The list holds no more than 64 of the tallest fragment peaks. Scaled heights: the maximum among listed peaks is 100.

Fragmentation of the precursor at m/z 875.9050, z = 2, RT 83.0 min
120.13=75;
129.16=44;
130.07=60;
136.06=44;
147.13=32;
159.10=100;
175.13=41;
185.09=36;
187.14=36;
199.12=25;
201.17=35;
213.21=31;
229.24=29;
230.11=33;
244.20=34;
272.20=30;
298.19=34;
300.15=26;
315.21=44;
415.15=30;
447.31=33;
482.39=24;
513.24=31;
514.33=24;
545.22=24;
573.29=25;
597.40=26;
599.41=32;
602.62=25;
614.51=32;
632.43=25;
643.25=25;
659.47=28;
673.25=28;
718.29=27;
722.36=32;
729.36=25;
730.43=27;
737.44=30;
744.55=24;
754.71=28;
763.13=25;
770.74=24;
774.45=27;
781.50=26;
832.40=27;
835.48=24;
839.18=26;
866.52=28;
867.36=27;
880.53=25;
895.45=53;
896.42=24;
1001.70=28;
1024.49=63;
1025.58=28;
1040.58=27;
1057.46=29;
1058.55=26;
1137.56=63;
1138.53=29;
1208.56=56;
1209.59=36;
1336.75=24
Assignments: 159.10 = immonium W, 120.13 = immonium F, 1024.49 = y8+, 1137.56 = y9+, 1208.56 = y10+, 895.45 = y7+, 175.13 = y1+, 1209.59 = y10+ isotope, 201.17 = a2+, 415.15 = b3+, 229.24 = b2+, 1138.53 = y9+ isotope, 1025.58 = y8+ isotope, 781.50 = y6+, 597.40 = b5-NH3+, 896.42 = y7+ isotope, 1336.75 = y11+
Best hit: DLWQALENFTNEDR 0.99
Mods: none
Elemental formula: C76H111N21O27
Monoisotopic mass: 1749.7958 Da
Precursor mass error: -0.2 ppm
Explained intensity: 35%
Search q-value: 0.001
From protein: E3 ubiquitin-protein ligase HECTD3 (A0A913WYY9)
Position in protein: 753-766
Taxon: Exaiptasia diaphana
Stretches of unproven order: D1-L2, F9-D13

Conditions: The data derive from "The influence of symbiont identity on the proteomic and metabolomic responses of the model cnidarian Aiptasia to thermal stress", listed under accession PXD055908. The sample is from Exaiptasia diaphana. Conditions of this sample: material: host tissue fraction (symbionts removed). Peptides were produced with trypsin as the protease. The mass spectrometer used was Orbitrap Fusion Lumos, with HCD as the fragmentation method. Expect fragment mass errors of up to 0.5 m/z.